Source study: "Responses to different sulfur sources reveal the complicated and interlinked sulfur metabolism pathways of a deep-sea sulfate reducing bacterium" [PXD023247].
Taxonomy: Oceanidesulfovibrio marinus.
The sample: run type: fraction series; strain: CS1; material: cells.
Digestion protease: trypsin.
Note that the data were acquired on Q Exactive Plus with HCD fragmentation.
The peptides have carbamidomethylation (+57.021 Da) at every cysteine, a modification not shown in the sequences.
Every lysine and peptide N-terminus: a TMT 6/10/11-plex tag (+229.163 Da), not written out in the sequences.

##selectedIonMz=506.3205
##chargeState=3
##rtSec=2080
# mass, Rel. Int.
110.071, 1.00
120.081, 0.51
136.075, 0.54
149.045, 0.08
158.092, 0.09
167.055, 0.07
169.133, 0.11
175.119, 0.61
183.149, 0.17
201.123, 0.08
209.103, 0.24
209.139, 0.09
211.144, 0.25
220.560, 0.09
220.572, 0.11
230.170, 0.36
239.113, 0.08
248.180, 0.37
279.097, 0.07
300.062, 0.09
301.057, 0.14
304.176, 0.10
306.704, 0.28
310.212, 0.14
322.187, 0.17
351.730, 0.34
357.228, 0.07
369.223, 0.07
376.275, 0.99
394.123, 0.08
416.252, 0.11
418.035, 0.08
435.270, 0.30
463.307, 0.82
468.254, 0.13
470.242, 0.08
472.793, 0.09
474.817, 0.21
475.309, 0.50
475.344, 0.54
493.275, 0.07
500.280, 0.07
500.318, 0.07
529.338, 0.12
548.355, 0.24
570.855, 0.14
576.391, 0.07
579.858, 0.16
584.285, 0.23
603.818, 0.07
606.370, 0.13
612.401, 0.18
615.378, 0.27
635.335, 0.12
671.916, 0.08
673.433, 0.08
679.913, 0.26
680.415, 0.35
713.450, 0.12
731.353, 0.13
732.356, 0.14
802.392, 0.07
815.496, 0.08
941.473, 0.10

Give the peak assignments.
175.119: y(1)
815.496: y(7)
351.730: b(2)++
416.252: b(3)++
472.793: b(4)++
529.338: b(5)++
579.858: b(6)++
615.378: b(7)++
671.916: b(8)++
158.092: y(1)-NH3
570.855: b(6)-H2O++
606.370: b(7)-H2O++
500.318: parent-H2O+++
230.170: tag ion

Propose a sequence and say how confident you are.
1. KDELLTAIR	99%

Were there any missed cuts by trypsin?
1 missed: after K1.